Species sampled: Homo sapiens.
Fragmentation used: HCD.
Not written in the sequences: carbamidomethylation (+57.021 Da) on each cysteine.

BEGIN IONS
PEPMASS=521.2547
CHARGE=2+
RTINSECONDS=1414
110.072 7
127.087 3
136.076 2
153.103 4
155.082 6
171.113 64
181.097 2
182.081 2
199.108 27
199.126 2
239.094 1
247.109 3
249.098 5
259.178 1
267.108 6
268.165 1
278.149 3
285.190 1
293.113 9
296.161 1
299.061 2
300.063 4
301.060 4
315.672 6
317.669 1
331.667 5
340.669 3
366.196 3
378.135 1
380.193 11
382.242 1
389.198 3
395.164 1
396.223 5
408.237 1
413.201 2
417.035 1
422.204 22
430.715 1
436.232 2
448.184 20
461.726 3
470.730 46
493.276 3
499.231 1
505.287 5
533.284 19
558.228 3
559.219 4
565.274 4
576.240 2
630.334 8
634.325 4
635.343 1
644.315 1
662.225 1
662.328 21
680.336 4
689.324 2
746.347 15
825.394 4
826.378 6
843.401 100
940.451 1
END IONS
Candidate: TPPGLQHEY [firm, 99%]
Error: +2.1 ppm | Backbone bonds with an ion: 8 of 8 | Taxon: Homo sapiens | Observed mass: 1040.495 Da
Explained peaks: y1 +Y = 182.081, y3 +HE = 448.184, y4 +Q = 576.240, y5 +L = 689.324, y6 +G = 746.347, y7 +P = 843.401, y7^2 = 422.204, y8 +P = 940.451, y8^2 = 470.730, b2 +TP = 199.108, b3 +P = 296.161, b7^2 = 366.196, b8^2 +E = 430.715, y2-H2O = 293.113, y4-H2O = 558.228, y4-NH3 = 559.219, y7-H2O = 825.394, y7-NH3 = 826.378, y7-H2O^2 = 413.201, y8-H2O^2 = 461.726, b2-H2O = 181.097, b3-H2O = 278.149, a2 = 171.113, a3 = 268.165, int(PG-CO) = 127.087, int(PG) = 155.082, int(HE-H2O) = 249.098, int(HE) = 267.108, int(PGLQ) = 396.223, int(GLQH) = 436.232, int(PPGLQ) = 493.276, int(PGLQH) = 533.284, int(PPGLQH) = 630.334, int(PGLQHE) = 662.328, immonium H = 110.072, immonium Y = 136.076